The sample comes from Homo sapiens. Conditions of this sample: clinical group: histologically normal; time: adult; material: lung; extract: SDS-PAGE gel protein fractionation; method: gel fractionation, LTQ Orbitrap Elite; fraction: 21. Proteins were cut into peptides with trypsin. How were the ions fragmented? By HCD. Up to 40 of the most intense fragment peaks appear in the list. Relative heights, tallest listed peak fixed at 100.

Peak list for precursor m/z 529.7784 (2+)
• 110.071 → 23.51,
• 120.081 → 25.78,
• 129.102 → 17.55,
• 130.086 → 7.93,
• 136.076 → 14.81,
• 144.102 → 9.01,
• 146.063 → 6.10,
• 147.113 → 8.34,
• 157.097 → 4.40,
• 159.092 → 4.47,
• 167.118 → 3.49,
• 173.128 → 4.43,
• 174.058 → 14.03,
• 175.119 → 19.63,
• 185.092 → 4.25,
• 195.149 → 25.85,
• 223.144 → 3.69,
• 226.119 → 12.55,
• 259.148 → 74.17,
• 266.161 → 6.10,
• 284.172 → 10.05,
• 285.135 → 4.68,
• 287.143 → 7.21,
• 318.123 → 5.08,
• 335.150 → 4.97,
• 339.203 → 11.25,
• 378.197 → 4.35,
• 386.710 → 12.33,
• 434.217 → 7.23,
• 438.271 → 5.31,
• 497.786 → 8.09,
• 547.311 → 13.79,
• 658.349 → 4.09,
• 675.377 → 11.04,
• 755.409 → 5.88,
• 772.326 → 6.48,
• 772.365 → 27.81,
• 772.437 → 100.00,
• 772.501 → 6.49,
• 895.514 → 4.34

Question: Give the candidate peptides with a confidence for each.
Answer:
1. [Acetyl]-MLPQLVC[Carbamidomethyl]R, 0.99

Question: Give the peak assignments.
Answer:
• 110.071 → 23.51 [unassigned],
• 120.081 → 25.78 [unassigned],
• 129.102 → 17.55 [unassigned],
• 130.086 → 7.93 [unassigned],
• 136.076 → 14.81 [unassigned],
• 144.102 → 9.01 [unassigned],
• 146.063 → 6.10 [a1],
• 147.113 → 8.34 [unassigned],
• 157.097 → 4.40 [unassigned],
• 159.092 → 4.47 [unassigned],
• 167.118 → 3.49 [unassigned],
• 173.128 → 4.43 [unassigned],
• 174.058 → 14.03 [b1],
• 175.119 → 19.63 [y1],
• 185.092 → 4.25 [unassigned],
• 195.149 → 25.85 [unassigned],
• 223.144 → 3.69 [unassigned],
• 226.119 → 12.55 [unassigned],
• 259.148 → 74.17 [a2],
• 266.161 → 6.10 [unassigned],
• 284.172 → 10.05 [unassigned],
• 285.135 → 4.68 [unassigned],
• 287.143 → 7.21 [b2],
• 318.123 → 5.08 [y2-NH3],
• 335.150 → 4.97 [y2],
• 339.203 → 11.25 [int LPQ],
• 378.197 → 4.35 [y6-NH3++],
• 386.710 → 12.33 [y6++],
• 434.217 → 7.23 [y3],
• 438.271 → 5.31 [int PQLV],
• 497.786 → 8.09 [unassigned],
• 547.311 → 13.79 [unassigned],
• 658.349 → 4.09 [unassigned],
• 675.377 → 11.04 [unassigned],
• 755.409 → 5.88 [unassigned],
• 772.326 → 6.48 [unassigned],
• 772.365 → 27.81 [unassigned],
• 772.437 → 100.00 [unassigned],
• 772.501 → 6.49 [unassigned],
• 895.514 → 4.34 [unassigned]

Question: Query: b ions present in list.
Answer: b1 and b2.